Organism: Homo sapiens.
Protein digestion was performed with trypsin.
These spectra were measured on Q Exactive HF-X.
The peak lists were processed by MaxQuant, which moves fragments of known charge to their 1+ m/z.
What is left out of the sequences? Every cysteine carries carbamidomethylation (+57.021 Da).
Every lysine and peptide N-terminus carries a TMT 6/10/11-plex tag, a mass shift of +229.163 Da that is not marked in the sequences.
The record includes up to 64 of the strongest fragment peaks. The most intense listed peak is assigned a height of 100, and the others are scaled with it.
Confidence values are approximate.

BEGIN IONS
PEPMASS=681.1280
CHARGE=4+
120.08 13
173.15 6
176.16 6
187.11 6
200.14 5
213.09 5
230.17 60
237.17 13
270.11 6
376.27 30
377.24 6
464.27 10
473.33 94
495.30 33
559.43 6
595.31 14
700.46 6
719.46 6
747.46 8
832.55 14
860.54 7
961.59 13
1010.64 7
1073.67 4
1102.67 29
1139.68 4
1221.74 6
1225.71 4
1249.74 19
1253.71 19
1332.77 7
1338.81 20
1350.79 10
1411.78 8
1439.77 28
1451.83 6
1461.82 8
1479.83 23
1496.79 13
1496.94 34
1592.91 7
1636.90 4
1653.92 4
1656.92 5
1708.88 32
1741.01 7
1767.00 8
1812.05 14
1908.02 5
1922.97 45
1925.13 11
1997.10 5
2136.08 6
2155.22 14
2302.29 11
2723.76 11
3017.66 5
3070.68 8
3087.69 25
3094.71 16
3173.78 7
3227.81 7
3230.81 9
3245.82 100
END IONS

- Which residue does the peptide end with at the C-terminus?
  Residue: lysine (K).

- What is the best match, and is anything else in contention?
  FSMPGFKGEGPDVDVNLPK
Confidence: near certain

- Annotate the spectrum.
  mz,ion
376.27,y1
473.33,y2
237.17,y2^2+
700.46,y4
377.24,b1
464.27,b2
595.31,b3
1253.71,b7
1439.77,b9
1496.79,b10
1708.88,b12
1922.97,b14
2136.08,b16
1225.71,a7
1411.78,a9
270.11,internal-GPD
120.08,imm F
230.17,tag ion

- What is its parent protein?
  Neuroblast differentiation-associated protein AHNAK (AHNAK, Q09666), residues 3030 to 3048.

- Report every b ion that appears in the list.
  b1, b2, b3, b7, b9, b10, b12, b14 and b16.

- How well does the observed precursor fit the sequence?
  Since the calculated m/z is 681.1277, the error works out to +0.5 ppm.